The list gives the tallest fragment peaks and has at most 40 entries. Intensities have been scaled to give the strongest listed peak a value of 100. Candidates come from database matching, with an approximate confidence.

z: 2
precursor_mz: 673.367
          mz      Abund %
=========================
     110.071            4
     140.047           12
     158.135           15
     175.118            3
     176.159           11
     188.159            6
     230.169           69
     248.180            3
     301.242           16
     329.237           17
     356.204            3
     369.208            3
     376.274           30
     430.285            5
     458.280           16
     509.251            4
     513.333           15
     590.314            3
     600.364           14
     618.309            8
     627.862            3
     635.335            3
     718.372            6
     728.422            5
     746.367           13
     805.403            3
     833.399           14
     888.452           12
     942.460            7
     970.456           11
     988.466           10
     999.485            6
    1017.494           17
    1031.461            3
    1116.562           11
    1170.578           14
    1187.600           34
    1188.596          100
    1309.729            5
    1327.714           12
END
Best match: (+229.16)-VEC(+57.02)QSHK(+229.16), confident, 99%
Modifications: a TMT 6/10/11-plex tag on the N-terminus, carbamidomethylation on C3 and a TMT 6/10/11-plex tag on K7
Formula: C51[13C]8H98N14[15N]2O17S
Monoisotopic mass: 1344.7226 Da
Share of listed intensity explained: 55%
Backbone bonds with an ion: 6 of 6
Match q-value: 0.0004
Protein: Proteasome subunit alpha type (NEMVEDRAFT_v1g179894, A7RMQ8)
Protein positions: 91-97
Protein's organism: Nematostella vectensis
Order not shown by the fragments: none
Peak identities: 230.169 = intact tag | 376.274 = y1 | 1017.494 = y6 | 329.237 = b1 | 301.242 = a1 | 458.280 = b2 | 513.333 = y2 | 600.364 = y3 | 833.399 = b5 | 746.367 = b4 | 888.452 = y5 | 970.456 = b6 | 618.309 = b3 | 942.460 = a6 | 999.485 = y6-H2O | 718.372 = a4 | 430.285 = a2 | 728.422 = y4 | 110.071 = H immonium | 509.251 = y6²⁺ | 805.403 = a5 | 590.314 = a3 | 356.204 = y4-NH3²⁺

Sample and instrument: Species: Nematostella vectensis. Experimental condition: material: decellularized mesoglea (extracellular matrix). The peptides come from proteins digested with trypsin. Note that the instrument was Q Exactive.